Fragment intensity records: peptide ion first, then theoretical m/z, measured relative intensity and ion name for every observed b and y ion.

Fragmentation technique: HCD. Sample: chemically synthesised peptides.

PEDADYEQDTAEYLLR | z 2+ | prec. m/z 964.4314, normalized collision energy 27
175.119 = 40 y1
227.103 = 49 b2
288.203 = 14 y2
342.130 = 61 b3
401.287 = 23 y3
413.167 = 34 b4
528.194 = 100 b5
564.350 = 35 y4
693.393 = 22 y5
764.430 = 31 y6
820.300 = 16 b7
851.384 = 20 y14(2+)
865.478 = 40 y7
980.505 = 57 y8
1108.563 = 88 y9
1237.606 = 100 y10
1400.669 = 75 y11
1515.696 = 39 y12
1586.733 = 25 y13
1701.760 = 36 y14

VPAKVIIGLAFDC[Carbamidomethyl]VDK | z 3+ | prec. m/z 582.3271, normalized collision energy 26
147.113 = 4 y1
197.128 = 7 b2
262.140 = 7 y2
268.166 = 1 b3
304.710 = 3 b6(2+)
318.637 = 1 y5(2+)
361.208 = 3 y3
361.252 = 8 b7(2+)
389.763 = 14 b8(2+)
392.171 = 29 y6(2+)
396.261 = 5 b4
427.689 = 29 y7(2+)
446.305 = 34 b9(2+)
481.823 = 21 b10(2+)
484.231 = 9 y8(2+)
495.329 = 4 b5
512.742 = 5 y9(2+)
521.239 = 14 y4
555.358 = 2 b11(2+)
569.284 = 4 y10(2+)
608.413 = 17 b6
612.871 = 4 b12(2+)
636.266 = 47 y5
692.886 = 1 b13(2+)
721.497 = 16 b7
739.408 = 2 y13(2+)
742.421 = 1 b14(2+)
774.926 = 16 y14(2+)
778.519 = 41 b8
783.334 = 100 y6
799.934 = 2 b15(2+)
823.453 = 44 y15(2+)
854.371 = 82 y7
891.603 = 19 b9
962.640 = 12 b10
967.455 = 7 y8
1024.477 = 25 y9
1137.561 = 3 y10
1250.645 = 2 y11
1349.713 = 1 y12

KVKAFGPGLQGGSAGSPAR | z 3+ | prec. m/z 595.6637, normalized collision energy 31
172.108 = 2 y3(2+)
175.119 = 11 y1
228.171 = 5 b2
323.169 = 1 y7(2+)
343.209 = 13 y3
356.266 = 4 b3
364.726 = 1 b7(2+)
393.237 = 3 b8(2+)
427.303 = 2 b4
430.241 = 6 y4
444.220 = 4 y10(2+)
449.779 = 10 b9(2+)
487.262 = 48 y5
500.762 = 2 y11(2+)
513.808 = 17 b10(2+)
542.319 = 3 b11(2+)
558.299 = 28 y6
570.830 = 3 b12(2+)
574.371 = 7 b5
577.799 = 10 y13(2+)
606.310 = 9 y14(2+)
614.346 = 5 b13(2+)
631.393 = 9 b6
645.331 = 17 y7
649.864 = 3 b14(2+)
679.844 = 3 y15(2+)
702.353 = 25 y8
759.374 = 100 y9
770.418 = 2 b17(2+)
779.410 = 7 y17(2+)
785.467 = 9 b8
828.944 = 3 y18(2+)
887.433 = 25 y10
898.551 = 21 b9
1026.609 = 3 b10
1057.538 = 2 y12

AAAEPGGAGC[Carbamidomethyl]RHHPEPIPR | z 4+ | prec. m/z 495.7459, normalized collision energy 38
143.081 = 45 b2
175.119 = 7 y1
214.119 = 19 b3
241.658 = 3 y4(2+)
272.172 = 15 y2
343.161 = 3 b4
354.706 = 14 y6(2+)
423.235 = 7 y7(2+)
482.309 = 100 y4
495.249 = 7 y13(3+)
514.257 = 9 y14(3+)
546.607 = 45 y15(3+)
569.815 = 3 y9(2+)
611.351 = 8 y5
649.830 = 3 y10(2+)
678.341 = 12 y11(2+)
708.404 = 71 y6
713.860 = 6 y12(2+)
742.370 = 25 y13(2+)
770.881 = 72 y14(2+)
819.408 = 36 y15(2+)
845.463 = 7 y7
903.429 = 2 b18(2+)
982.522 = 6 y8

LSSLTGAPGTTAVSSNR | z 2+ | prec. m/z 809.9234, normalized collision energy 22
175.119 = 1 y1
201.123 = 1 b2
288.155 = 2 b3
289.162 = 1 y2
376.194 = 2 y3
401.239 = 3 b4
463.226 = 9 y4
495.254 = 3 y10(2+)
502.287 = 5 b5
530.773 = 1 y11(2+)
559.309 = 2 b6
562.294 = 2 y5
609.807 = 3 y13(2+)
630.346 = 23 b7
633.331 = 2 y6
666.349 = 3 y14(2+)
709.865 = 3 y15(2+)
727.398 = 1 b8
734.379 = 3 y7
753.381 = 1 y16(2+)
784.420 = 1 b9
835.427 = 1 y8
885.468 = 1 b10
892.448 = 2 y9
986.515 = 1 b11
989.501 = 100 y10
1057.552 = 1 b12
1060.538 = 6 y11
1117.560 = 23 y12
1156.621 = 3 b13
1218.607 = 14 y13
1243.653 = 1 b14
1331.691 = 1 y14
1418.723 = 1 y15

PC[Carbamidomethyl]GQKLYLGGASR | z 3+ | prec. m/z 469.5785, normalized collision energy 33
175.119 = 13 y1
258.091 = 15 b2
262.151 = 2 y2
286.136 = 2 b5(2+)
315.112 = 3 b3
333.188 = 2 y3
342.679 = 10 b6(2+)
390.210 = 11 y4
424.210 = 7 b7(2+)
443.171 = 10 b4
447.231 = 100 y5
482.782 = 3 y9(2+)
560.315 = 50 y6
571.266 = 14 b5
575.322 = 5 y11(2+)
655.338 = 25 y12(2+)
684.350 = 7 b6
723.378 = 43 y7
836.462 = 15 y8
847.413 = 5 b7

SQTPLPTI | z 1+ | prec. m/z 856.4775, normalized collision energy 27
216.098 = 12 b2
233.150 = 4 y2
317.146 = 23 b3
330.202 = 100 y3
414.198 = 6 b4
443.286 = 4 y4
527.282 = 25 b5
540.339 = 61 y5
624.335 = 2 b6
641.387 = 15 y6
725.383 = 4 b7